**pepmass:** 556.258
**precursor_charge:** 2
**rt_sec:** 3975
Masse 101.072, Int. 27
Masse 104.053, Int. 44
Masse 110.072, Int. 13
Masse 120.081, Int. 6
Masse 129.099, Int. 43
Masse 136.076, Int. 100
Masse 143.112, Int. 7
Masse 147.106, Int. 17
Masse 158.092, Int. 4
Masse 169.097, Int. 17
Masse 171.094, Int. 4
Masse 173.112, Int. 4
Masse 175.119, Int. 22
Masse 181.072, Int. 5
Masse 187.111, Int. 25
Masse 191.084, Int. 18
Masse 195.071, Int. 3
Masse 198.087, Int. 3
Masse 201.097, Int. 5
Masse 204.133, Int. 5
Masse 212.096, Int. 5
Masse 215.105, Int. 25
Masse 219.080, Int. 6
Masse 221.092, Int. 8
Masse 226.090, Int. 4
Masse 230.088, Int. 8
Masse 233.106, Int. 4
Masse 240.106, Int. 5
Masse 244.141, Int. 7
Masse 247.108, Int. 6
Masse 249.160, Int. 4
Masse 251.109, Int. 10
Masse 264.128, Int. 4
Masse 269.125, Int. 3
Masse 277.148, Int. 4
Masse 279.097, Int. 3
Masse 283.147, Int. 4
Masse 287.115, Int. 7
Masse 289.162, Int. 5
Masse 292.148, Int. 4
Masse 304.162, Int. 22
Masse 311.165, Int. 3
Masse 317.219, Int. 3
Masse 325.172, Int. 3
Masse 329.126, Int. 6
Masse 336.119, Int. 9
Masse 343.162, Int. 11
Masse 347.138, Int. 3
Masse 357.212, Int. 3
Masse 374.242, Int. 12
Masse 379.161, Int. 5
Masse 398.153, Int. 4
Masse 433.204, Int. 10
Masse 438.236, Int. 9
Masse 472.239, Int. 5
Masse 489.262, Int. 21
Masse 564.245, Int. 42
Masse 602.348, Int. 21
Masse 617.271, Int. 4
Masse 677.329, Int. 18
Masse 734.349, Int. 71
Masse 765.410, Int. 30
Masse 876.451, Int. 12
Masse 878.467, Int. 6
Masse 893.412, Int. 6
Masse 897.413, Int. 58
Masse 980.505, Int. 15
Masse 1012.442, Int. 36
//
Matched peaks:
- 136.08: imm. Y
- 734.35: y6
- 897.41: y7
- 104.05: imm. M
- 564.25: y4
- 1012.44: y8
- 215.11: b2
- 175.12: y1
- 304.16: y2
- 677.33: y5
- 433.20: y3
- 336.12: int. DYG
- 221.09: int. YG
- 158.09: y1-17
- 279.10: int. DY
Leading candidate: VDYGIMEER
ID confidence: 0.99
Theoretical neutral mass: 1110.5016 Da
Explained intensity: 50%
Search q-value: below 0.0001
Observed mass: 1110.501 Da
Stretches of unproven order: none

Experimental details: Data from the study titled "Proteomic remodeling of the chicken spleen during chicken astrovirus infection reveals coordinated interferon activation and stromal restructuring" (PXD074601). Source species: Gallus gallus. Proteins were digested with trypsin. Instrument of acquisition: Q Exactive.